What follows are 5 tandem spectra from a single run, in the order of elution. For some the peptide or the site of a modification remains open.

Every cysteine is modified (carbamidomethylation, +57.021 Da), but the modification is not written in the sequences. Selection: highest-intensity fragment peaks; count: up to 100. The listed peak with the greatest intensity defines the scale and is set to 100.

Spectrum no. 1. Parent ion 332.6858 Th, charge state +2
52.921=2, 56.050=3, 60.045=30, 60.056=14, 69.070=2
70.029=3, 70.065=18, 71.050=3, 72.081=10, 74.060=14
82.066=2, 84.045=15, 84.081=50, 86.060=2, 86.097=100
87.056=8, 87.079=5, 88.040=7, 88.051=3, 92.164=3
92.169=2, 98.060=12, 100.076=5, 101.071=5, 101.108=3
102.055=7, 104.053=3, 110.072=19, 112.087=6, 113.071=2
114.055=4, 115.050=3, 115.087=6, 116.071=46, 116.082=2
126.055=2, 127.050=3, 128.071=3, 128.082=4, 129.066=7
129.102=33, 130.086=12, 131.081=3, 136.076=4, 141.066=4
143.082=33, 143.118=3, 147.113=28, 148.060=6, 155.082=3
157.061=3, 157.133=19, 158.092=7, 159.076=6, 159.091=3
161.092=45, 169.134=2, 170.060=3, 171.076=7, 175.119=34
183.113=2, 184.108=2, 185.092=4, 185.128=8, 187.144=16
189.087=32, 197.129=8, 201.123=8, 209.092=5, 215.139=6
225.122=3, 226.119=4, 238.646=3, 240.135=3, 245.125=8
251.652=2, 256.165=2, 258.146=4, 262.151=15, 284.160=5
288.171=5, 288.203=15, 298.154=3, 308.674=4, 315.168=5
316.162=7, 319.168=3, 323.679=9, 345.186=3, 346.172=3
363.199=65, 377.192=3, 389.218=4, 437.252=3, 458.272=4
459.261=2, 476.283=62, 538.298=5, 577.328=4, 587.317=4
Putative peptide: unknown

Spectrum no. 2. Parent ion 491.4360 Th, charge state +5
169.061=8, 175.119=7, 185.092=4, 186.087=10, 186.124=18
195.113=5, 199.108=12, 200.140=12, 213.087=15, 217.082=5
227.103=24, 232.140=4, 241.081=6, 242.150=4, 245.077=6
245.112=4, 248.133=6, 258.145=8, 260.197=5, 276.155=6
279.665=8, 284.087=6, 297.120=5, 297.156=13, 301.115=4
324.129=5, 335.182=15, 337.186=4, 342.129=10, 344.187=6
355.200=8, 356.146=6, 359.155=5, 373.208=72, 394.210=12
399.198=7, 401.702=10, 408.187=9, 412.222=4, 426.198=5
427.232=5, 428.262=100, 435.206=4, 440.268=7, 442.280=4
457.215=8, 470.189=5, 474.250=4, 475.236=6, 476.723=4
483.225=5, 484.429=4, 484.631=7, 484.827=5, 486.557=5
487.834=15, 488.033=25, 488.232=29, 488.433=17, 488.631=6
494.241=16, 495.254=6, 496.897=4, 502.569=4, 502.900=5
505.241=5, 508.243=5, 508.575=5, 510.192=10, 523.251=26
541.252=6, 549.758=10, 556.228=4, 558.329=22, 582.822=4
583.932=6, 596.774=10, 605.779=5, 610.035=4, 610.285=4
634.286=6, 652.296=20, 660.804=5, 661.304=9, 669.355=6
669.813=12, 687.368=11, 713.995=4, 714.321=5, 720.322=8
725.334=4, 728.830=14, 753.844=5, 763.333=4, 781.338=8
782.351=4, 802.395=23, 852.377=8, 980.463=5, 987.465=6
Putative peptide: QGKPEEEAKPDEQGQDEGKPEK
Confidence: almost certain, 99%
PTMs: none
Molecular formula: C101H161N29O42
Order not shown by the fragments: Q1-G2, P4-A8, P10-E12, G18-K19, E21-K22
Peak labels: 169.06 [b2-NH3] | 185.09 [int PD-CO] | 186.09 [b2] | 186.12 [int GK] | 199.11 [int PE-CO] | 200.14 [int AK] | 213.09 [int PD] | 217.08 [int DE-CO] | 227.10 [int PE] | 242.15 [y4-H2O^2] | 245.08 [int DE] | 258.15 [y2-H2O] | 276.16 [y2] | 279.67 [y5^2] | 297.16 [b3-NH3] | 301.12 [int GQD] | 335.18 [y6-H2O^2] | 342.13 [int PDE] | 344.19 [y6^2] | 355.20 [y3-H2O] | 356.15 [int PEE] | 373.21 [y3] | 394.21 [b4-NH3] | 401.70 [y7^2] | 412.22 [int GKPE] | 426.20 [b8-H2O^2] | 435.21 [b8^2] | 457.22 [y8-NH3^2] | 470.19 [int PDEQ] | 487.83 [parent-H2O^5] | 488.03 [parent-NH3^5] | 488.23 [parent-NH3^5 iso1] | 488.43 [parent-NH3^5 iso2] | 488.63 [parent-NH3^5 iso3] | 494.24 [y9^2] | 508.58 [b14^3] | 523.25 [b5-NH3] | 549.76 [y10-NH3^2] | 556.23 [int PEEEA] | 558.33 [y5] | 596.77 [b11-NH3^2] | 652.30 [b6-NH3] | 660.80 [b12-H2O^2] | 661.30 [b12-NH3^2] | 669.36 [y6-H2O] | 669.81 [b12^2] | 687.37 [y6] | 714.00 [y19^3] | 720.32 [y13-NH3^2] | 725.33 [b13-NH3^2] | 728.83 [y13^2] | 753.84 [b14-NH3^2] | 781.34 [b7-NH3] | 802.40 [y7] | 852.38 [b8-NH3] | 980.46 [b9-NH3] | 987.47 [y9]

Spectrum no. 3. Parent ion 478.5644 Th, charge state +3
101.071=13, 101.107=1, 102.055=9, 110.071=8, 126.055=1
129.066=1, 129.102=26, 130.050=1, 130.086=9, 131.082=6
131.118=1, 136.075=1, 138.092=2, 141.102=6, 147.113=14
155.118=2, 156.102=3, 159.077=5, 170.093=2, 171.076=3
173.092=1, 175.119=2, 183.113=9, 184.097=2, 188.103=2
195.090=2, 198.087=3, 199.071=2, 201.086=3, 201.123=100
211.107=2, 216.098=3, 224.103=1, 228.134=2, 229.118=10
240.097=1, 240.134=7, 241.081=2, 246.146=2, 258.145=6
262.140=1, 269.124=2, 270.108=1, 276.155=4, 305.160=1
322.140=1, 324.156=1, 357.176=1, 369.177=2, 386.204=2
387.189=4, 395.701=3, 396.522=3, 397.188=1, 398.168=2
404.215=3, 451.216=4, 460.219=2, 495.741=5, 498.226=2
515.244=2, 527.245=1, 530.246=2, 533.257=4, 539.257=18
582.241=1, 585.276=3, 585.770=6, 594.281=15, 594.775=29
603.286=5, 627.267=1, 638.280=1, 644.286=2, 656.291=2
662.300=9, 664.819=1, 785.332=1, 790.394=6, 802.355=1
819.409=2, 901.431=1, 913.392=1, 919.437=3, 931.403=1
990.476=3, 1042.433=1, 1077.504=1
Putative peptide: DLQSAEKEEQEK
Confidence: almost certain, 99%
PTMs: none
Molecular formula: C58H96N16O26
Order not shown by the fragments: D1-L2
Peak labels: 101.07 [Q immonium] | 101.11 [K immonium] | 102.06 [E immonium] | 129.10 [y1-H2O] | 130.09 [y1-NH3] | 131.08 [int SA-CO] | 147.11 [y1] | 159.08 [int SA] | 173.09 [int AE-CO] | 188.10 [int QS-CO] | 198.09 [int QS-H2O] | 201.09 [int AE] | 201.12 [a2] | 211.11 [b2-H2O] | 216.10 [int QS] | 229.12 [b2] | 258.15 [y2-H2O] | 276.16 [y2] | 357.18 [b3] | 386.20 [y3-H2O] | 387.19 [y3-NH3] | 395.70 [y6^2] | 404.22 [y3] | 451.22 [b8^2] | 460.22 [y7^2] | 495.74 [y8^2] | 515.24 [b5] | 530.25 [y9-H2O^2] | 533.26 [y4] | 539.26 [y9^2] | 594.28 [y10-H2O^2] | 594.78 [y10-NH3^2] | 603.29 [y10^2] | 627.27 [b6-NH3] | 644.29 [b6] | 662.30 [y5] | 790.39 [y6] | 901.43 [b8] | 919.44 [y7] | 990.48 [y8] | 1077.50 [y9]

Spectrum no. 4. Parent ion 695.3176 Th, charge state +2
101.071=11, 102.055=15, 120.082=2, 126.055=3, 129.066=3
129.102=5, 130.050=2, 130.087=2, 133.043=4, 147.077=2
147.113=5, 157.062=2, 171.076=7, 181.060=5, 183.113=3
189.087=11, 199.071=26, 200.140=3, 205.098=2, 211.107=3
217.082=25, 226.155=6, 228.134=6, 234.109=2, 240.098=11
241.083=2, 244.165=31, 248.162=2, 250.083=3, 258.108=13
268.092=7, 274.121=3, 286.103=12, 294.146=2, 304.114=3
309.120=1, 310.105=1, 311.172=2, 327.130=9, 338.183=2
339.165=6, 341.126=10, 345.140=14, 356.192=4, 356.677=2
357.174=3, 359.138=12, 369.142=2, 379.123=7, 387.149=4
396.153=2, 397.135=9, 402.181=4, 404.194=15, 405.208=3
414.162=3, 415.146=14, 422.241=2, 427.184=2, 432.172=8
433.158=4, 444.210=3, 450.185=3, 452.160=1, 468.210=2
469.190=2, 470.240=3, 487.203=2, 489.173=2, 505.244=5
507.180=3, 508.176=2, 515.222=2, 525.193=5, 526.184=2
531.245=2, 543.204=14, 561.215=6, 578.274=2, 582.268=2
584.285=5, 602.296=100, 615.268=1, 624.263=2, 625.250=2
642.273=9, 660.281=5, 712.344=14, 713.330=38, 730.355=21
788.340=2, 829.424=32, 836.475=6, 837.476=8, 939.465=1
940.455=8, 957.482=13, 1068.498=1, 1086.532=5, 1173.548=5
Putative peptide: ESSEQVQPTCPK
Confidence: highly likely, 90%
PTMs: only the fixed ones
Molecular formula: C56H92N16O23S
Order not shown by the fragments: E1-S2
Peak labels: 101.07 [Q immonium] | 102.06 [a1] | 129.10 [y1-H2O] | 130.09 [y1-NH3] | 133.04 [C(cam) immonium] | 147.11 [y1] | 189.09 [a2] | 199.07 [b2-H2O] | 200.14 [int QV-CO] | 217.08 [b2] | 226.16 [y2-H2O] | 228.13 [int QV] | 240.10 [int EQ-H2O] | 244.17 [y2] | 258.11 [int EQ] | 286.10 [b3-H2O] | 304.11 [b3] | 327.13 [int SEQ-H2O] | 339.17 [int EQV-H2O] | 341.13 [int PTC-H2O] | 345.14 [int SEQ] | 356.19 [int QVQ] | 356.68 [y6-H2O^2] | 357.17 [int EQV] | 359.14 [int PTC] | 404.19 [y3] | 415.15 [b4-H2O] | 432.17 [int SSEQ] | 433.16 [b4] | 444.21 [int SEQV] | 470.24 [y8-H2O^2] | 505.24 [y4] | 543.20 [b5-H2O] | 561.22 [b5] | 578.27 [y10-H2O^2] | 584.29 [y5-H2O] | 602.30 [y5] | 642.27 [b6-H2O] | 660.28 [b6] | 712.34 [y6-H2O] | 713.33 [y6-NH3] | 730.36 [y6] | 788.34 [b7] | 829.42 [y7] | 939.47 [y8-H2O] | 940.46 [y8-NH3] | 957.48 [y8] | 1086.53 [y9] | 1173.55 [y10]

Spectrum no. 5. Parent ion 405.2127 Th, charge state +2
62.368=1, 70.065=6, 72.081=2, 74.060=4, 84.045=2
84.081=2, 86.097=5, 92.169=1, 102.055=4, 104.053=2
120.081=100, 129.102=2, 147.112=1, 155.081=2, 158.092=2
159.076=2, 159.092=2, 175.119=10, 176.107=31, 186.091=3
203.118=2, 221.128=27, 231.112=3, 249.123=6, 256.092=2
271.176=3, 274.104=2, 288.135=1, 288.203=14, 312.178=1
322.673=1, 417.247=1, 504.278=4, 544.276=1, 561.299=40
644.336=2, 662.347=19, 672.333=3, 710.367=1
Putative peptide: FTGSEIR
Confidence: almost certain, 99%
PTMs: none
Molecular formula: C35H56N10O12
Order not shown by the fragments: none
Peak labels: 74.06 [T immonium] | 84.05 [E-H2O immonium] | 86.10 [L/I immonium] | 102.06 [E immonium] | 120.08 [F immonium] | 158.09 [y1-NH3] | 159.08 [int TG] | 175.12 [y1] | 221.13 [a2] | 231.11 [b2-H2O] | 249.12 [b2] | 256.09 [int GSE-H2O] | 271.18 [y2-NH3] | 274.10 [int GSE] | 288.14 [b3-H2O] | 288.20 [y2] | 322.67 [y6-H2O^2] | 417.25 [y3] | 504.28 [y4] | 544.28 [y5-NH3] | 561.30 [y5] | 644.34 [y6-H2O] | 662.35 [y6]

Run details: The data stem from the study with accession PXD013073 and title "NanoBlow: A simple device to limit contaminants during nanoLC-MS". organism=Mus musculus. Sample conditions: material: brain tryptic digest; dose: 500 ng peptide injected. Proteins were cut into peptides with trypsin. Fragmentation was carried out by HCD, with Q Exactive as the instrument.